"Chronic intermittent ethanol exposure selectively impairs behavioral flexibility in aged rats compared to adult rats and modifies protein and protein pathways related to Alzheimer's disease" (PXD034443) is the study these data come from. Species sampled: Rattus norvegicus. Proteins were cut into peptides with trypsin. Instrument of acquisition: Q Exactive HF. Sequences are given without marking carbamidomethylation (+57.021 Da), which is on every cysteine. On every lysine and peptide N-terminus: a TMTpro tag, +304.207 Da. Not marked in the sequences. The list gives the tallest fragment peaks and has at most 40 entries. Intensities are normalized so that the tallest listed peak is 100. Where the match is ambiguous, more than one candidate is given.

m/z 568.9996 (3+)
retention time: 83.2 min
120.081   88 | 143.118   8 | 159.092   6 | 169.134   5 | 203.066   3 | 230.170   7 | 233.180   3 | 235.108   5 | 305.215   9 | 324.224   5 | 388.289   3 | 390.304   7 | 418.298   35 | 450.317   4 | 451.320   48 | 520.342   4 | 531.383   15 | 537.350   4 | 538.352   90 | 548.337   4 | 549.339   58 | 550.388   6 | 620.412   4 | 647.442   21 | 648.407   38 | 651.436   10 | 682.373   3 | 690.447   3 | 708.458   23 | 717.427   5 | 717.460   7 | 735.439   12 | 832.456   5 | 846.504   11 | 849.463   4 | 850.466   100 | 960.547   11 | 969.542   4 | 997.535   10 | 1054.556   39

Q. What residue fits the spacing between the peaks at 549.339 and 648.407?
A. Measured gap 99.068 versus residue mass 99.068: a match to valine (V).

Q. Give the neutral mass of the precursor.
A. 1703.977 Da [(m/z − 1.00728) × 3].

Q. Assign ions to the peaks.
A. 120.081 = F immonium | 203.066 = int. SD | 305.215 = cleaved tag | 390.304 = a1 | 418.298 = b1 | 451.320 = y1 | 520.342 = y2-H2O | 538.352 = y2 | 549.339 = b2 | 620.412 = a3 | 648.407 = b3 | 651.436 = y3 | 690.447 = y4-H2O | 708.458 = y4 | 717.427 = b4-H2O | 735.439 = b4 | 832.456 = b5-H2O | 850.466 = b5 | 969.542 = a6 | 997.535 = b6 | 1054.556 = b7

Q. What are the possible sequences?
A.
1. IMVSDFGLSK, probability 99%
Apparently also in the isolation window: ILWENVPVK/3 at m/z 569.35, with 531.383 = b2 | 550.388 = y2 | 647.442 = y3 | 717.460 = b3 | 846.504 = b4 | 960.547 = b5